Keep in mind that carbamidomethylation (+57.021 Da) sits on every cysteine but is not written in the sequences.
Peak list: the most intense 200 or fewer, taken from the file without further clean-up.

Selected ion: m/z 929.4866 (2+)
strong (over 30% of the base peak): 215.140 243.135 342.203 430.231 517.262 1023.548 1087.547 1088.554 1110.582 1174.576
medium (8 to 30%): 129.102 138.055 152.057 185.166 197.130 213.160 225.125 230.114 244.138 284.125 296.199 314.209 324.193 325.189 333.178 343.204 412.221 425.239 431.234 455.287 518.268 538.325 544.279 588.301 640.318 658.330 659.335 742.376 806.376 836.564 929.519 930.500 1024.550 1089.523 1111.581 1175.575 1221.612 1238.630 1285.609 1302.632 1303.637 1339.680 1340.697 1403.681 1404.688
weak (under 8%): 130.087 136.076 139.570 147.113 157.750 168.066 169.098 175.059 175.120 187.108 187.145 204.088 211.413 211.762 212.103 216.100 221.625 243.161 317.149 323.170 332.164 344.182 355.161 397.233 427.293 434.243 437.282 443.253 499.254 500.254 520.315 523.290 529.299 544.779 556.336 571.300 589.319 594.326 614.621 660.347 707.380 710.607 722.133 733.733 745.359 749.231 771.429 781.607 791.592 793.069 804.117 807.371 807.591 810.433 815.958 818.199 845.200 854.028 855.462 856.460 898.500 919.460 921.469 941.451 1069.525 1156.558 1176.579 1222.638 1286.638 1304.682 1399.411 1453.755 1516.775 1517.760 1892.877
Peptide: EIVLTQSPALM[Oxidation]AASPGEK
Confidence: 0.99
Mods: oxidation on M11; Bonds covered: 14 of 17; Neutral mass: 1856.959 Da
Peak labels: [(147.113, "y1"), (333.178, "y3"), (430.231, "y4"), (517.262, "y5"), (588.301, "y6"), (659.335, "y7"), (806.376, "y8"), (919.460, "y9"), (1087.547, "y11"), (544.279, "y11²⁺"), (1174.576, "y12"), (1302.632, "y13"), (1403.681, "y14"), (1516.775, "y15"), (243.135, "b2"), (342.203, "b3"), (455.287, "b4"), (556.336, "b5"), (771.429, "b7"), (129.102, "y1-H2O"), (130.087, "y1-NH3"), (412.221, "y4-H2O"), (499.254, "y5-H2O"), (742.376, "y8-CH4SO"), (855.462, "y9-CH4SO"), (1023.548, "y11-CH4SO"), (1110.582, "y12-CH4SO"), (1156.558, "y12-H2O"), (1238.630, "y13-CH4SO"), (1285.609, "y13-NH3"), (1339.680, "y14-CH4SO"), (225.125, "b2-H2O"), (324.193, "b3-H2O"), (437.282, "b4-H2O"), (538.325, "b5-H2O"), (215.140, "a2"), (314.209, "a3"), (427.293, "a4"), (169.098, "int PA"), (185.166, "int IV-CO"), (212.103, "int TQ-H2O"), (213.160, "int IV"), (216.100, "int QS"), (230.114, "int TQ"), (284.125, "int PGE"), (317.149, "int TQS"), (325.189, "int LTQ-H2O"), (332.164, "int ALM[Oxidation]"), (343.204, "int LTQ"), (500.254, "int PALM[Oxidation]A"), (571.300, "int PALM[Oxidation]AA"), (244.138, "b2 isotope"), (431.234, "y4 isotope"), (518.268, "y5 isotope"), (544.779, "y11²⁺ isotope"), (660.347, "y7 isotope"), (807.371, "y8 isotope"), (856.460, "y9-CH4SO isotope"), (1024.550, "y11-CH4SO isotope"), (1088.554, "y11 isotope"), (1111.581, "y12-CH4SO isotope"), (1175.575, "y12 isotope"), (1176.579, "y12 2nd isotope"), (1303.637, "y13 isotope"), (1340.697, "y14-CH4SO isotope"), (1404.688, "y14 isotope"), (1517.760, "y15 isotope")]

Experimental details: Mouse G1E-ΔEnh erythroid cells lacking Samd14 were engineered to express HA-tagged Samd14 or empty vector. Anti-HA pulldowns were analysed by mass spectrometry to find Samd14-interacting proteins, such as the actin capping protein complex. Sample details: organism: Mus musculus; material: G1E-ΔEnh cells, anti-HA pulldown. Spectra from Q Exactive.